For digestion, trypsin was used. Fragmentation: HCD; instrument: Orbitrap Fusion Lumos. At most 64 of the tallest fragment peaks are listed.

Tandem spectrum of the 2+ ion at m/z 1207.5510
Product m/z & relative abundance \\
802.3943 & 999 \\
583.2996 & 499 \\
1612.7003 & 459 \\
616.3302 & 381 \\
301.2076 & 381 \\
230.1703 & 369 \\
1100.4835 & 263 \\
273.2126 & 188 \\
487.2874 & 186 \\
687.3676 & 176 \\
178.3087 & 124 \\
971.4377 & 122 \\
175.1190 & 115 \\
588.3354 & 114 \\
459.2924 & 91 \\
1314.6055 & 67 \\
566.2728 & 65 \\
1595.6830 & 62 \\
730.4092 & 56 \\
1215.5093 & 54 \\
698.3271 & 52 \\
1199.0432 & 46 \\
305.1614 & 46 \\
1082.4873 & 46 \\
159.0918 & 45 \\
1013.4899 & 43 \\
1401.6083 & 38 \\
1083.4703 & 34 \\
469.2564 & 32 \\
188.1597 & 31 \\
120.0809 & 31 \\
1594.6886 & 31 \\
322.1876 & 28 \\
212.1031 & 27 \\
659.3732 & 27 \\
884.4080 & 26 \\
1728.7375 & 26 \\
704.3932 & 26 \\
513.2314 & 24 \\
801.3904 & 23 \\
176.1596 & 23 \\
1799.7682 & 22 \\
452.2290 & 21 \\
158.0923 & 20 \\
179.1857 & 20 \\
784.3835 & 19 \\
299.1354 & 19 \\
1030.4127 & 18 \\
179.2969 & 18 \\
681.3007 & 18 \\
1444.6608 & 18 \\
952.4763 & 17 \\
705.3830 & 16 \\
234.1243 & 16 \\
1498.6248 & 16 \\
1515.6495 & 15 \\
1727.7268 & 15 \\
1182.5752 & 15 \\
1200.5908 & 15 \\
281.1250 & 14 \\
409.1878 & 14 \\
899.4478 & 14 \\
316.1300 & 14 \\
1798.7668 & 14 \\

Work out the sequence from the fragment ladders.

From precursor m/z 1207.5510 and charge 2+, the neutral mass comes to 2413.087 Da.

For the y series, read from the C-terminus and start from water plus a proton (19.018):
y1 175.1190: +156.1012 = R
y2 322.1876: +147.0686 = F
y3 469.2564: +147.0688 = F
y4 583.2996: +114.0432 = N
y5 698.3271: +115.0275 = D
y6 884.4080: +186.0809 = W
y7 971.4377: +87.0297 = S
y8 1100.4835: +129.0458 = E
y9 1215.5093: +115.0258 = D
y(n) 1401.6083: +186.0990 = tentatively W, or S + V, order unknown
y(n) 1515.6495: +114.0412 = N
y(n) 1612.7003: +97.0508 = P
y(n) 1727.7268: +115.0265 = D
y(n) 1798.7668: +71.0400 = A
Delta mass, final y ion to intact peptide (MH+): 615.33 = an open gap

b ladder, read from the N-terminal end, beginning with a proton (1.007):
b1 301.2076: +300.2003 = A with the terminal +229.16
b2 487.2874: +186.0798 = W
b3 616.3302: +129.0428 = E
b4 687.3676: +71.0374 = A
b5 802.3943: +115.0267 = D
b6 899.4478: +97.0535 = P
b7 1013.4899: +114.0421 = N

Reading, N- to C-terminus: [TMT6plex]-AWEADPN<gap 186.0990>DESWDNFFR (unresolved stretches are given as masses).

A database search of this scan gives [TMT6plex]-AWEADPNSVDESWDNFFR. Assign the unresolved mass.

186.0990 = SV (calculated 186.100)
The whole peptide comes to 2413.081 Da, against 2413.087 measured.

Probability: 99%
Identified fragments: 802.3943 b5, 583.2996 y4, 1612.7003 y13, 616.3302 b3, 301.2076 b1, 230.1703 intact tag, 1100.4835 y8, 273.2126 a1, 487.2874 b2, 687.3676 b4, 971.4377 y7, 175.1190 y1, 588.3354 a3, 459.2924 a2, 566.2728 y4-NH3, 1595.6830 y13-NH3, 1215.5093 y9, 698.3271 y5, 1199.0432 precursor-NH3 2+, 305.1614 y2-NH3, 159.0918 immonium W, 1013.4899 b7, 1401.6083 y11, 469.2564 y3, 120.0809 immonium F, 1594.6886 y13-H2O, 322.1876 y2, 212.1031 int(PN), 659.3732 a4, 884.4080 y6, 1728.7375 y14 13C, 513.2314 int(PNSVD), 1799.7682 y15 13C, 452.2290 y3-NH3, 158.0923 y1-NH3, 784.3835 b5-H2O, 299.1354 int(PNS), 681.3007 y5-NH3, 1498.6248 y12-NH3, 1515.6495 y12, 1727.7268 y14, 1182.5752 b9-NH3, 281.1250 int(PNS-H2O), 409.1878 int(NFF), 899.4478 b6, 316.1300 int(WE), 1798.7668 y15